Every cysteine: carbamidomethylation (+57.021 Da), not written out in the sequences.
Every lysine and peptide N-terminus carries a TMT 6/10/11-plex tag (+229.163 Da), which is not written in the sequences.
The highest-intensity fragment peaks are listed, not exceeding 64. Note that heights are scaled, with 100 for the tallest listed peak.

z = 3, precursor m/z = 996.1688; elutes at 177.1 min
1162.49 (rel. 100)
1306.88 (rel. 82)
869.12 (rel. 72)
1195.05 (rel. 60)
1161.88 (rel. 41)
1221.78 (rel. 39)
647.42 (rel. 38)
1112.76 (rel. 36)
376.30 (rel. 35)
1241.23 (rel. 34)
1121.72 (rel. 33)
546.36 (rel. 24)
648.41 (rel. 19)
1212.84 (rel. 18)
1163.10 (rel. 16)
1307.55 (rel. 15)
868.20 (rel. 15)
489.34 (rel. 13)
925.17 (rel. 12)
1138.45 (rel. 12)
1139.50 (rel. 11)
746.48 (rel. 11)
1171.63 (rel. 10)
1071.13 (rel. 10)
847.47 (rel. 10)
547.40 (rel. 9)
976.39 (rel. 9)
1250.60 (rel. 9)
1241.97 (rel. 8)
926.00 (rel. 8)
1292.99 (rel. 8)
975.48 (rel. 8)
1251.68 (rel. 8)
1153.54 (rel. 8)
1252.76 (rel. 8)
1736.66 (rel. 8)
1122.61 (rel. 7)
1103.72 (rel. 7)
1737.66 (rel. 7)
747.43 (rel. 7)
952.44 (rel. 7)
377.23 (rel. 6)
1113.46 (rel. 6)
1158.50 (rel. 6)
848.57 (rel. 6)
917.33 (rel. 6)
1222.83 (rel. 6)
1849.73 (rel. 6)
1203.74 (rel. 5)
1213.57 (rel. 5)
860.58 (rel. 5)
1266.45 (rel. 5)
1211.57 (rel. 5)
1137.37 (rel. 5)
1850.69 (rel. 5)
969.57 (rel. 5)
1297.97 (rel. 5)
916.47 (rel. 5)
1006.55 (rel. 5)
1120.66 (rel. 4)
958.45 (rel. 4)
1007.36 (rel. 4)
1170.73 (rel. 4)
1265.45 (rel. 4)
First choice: EEDM(+15.99)AMNAQQDNILYQTVTGLK (prob. 0.55); EEDMAM(+15.99)NAQQDNILYQTVTGLK (prob. 0.40)
The fragments leave the site open.
Protein: Serine/threonine-protein kinase RIO1 (RIOK1, Q9BRS2)
Taxon: Homo sapiens
Observed mass: 2985.485 Da
Matched peaks, assuming the first:
376.30  y1
377.23  y1 iso1
489.34  y2
546.36  y3
547.40  y3 iso1
647.42  y4
648.41  y4 iso1
746.48  y5
747.43  y5 iso1
847.47  y6
848.57  y6 iso1
868.20  b13++
925.17  b14++
952.44  b6
975.48  y7
1006.55  b15++
1120.66  y8-H2O
1137.37  b8
1170.73  b18++
1250.60  y20++
1265.45  b9

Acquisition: Taxonomy: Homo sapiens. Sample details: run type: fraction series; strain: Jurkat; material: cells; health: T-cell acute lymphoblastic leukemia cell line; time: 4 hours; tmt channels: vehicle (DMSO) x3, ALV1 1 µM, ALV2 1 µM; fraction: 6. Protease: trypsin. How were the spectra acquired? On Orbitrap Fusion Lumos, using CID. Fragments were measured at unit resolution, so match them within 0.5 m/z.